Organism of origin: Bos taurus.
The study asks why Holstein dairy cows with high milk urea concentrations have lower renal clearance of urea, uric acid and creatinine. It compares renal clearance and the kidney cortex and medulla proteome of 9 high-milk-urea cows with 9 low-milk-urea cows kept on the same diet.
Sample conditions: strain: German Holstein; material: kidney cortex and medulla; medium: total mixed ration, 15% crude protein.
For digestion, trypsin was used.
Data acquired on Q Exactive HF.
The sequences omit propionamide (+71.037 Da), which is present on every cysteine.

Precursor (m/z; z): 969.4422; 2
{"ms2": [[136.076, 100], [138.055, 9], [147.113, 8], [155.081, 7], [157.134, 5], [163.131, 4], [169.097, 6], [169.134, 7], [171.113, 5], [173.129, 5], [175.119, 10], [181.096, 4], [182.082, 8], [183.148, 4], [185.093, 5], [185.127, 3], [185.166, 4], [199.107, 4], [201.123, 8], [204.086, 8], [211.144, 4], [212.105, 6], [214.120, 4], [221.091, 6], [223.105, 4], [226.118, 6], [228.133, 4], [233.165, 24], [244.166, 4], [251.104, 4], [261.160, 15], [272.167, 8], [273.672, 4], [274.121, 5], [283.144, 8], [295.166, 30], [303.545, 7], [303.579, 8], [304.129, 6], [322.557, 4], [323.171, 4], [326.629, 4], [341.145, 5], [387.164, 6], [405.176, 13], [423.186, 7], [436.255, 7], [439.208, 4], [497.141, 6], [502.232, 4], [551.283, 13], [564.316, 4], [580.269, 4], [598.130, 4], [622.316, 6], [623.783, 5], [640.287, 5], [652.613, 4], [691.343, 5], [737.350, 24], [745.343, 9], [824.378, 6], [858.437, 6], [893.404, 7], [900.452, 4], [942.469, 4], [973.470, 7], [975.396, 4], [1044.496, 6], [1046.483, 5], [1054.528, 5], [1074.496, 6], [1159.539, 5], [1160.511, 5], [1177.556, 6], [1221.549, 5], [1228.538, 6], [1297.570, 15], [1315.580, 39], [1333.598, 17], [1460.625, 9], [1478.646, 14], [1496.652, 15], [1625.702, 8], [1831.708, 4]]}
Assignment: YGTTPPQLDADSSYFLY
Est. probability: 99%
Mods: none
Bonds covered: 11 of 16
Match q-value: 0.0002
Protein match: Ig-like domain-containing protein (A0A3Q1M3L6)
Protein positions: 299-315
Protein's organism: Bos taurus
Cleavage: one end was not made by the enzyme
Order not shown by the fragments: Y1-G2, P5-Q7
Matched peaks: 182.082 is y1; 295.166 is y2; 221.091 is b2; 423.186 is b4; 745.343 is b7; 858.437 is b8; 973.470 is b9; 1044.496 is b10; 1159.539 is b11; 1333.598 is b13; 1496.652 is b14; 304.129 is b3-H2O; 405.176 is b4-H2O; 502.232 is b5-H2O; 1228.538 is b12-H2O; 1315.580 is b13-H2O; 1478.646 is b14-H2O; 1625.702 is b15-H2O; 171.113 is internal TP-CO; 181.096 is internal TP-H2O; 199.107 is internal TP; 226.118 is internal PQ; 233.165 is internal FL-CO; 251.104 is internal SY; 261.160 is internal FL; 323.171 is internal PPQ; 436.255 is internal PPQL; 551.283 is internal PPQLD; 622.316 is internal PPQLDA; 136.076 is imm. Y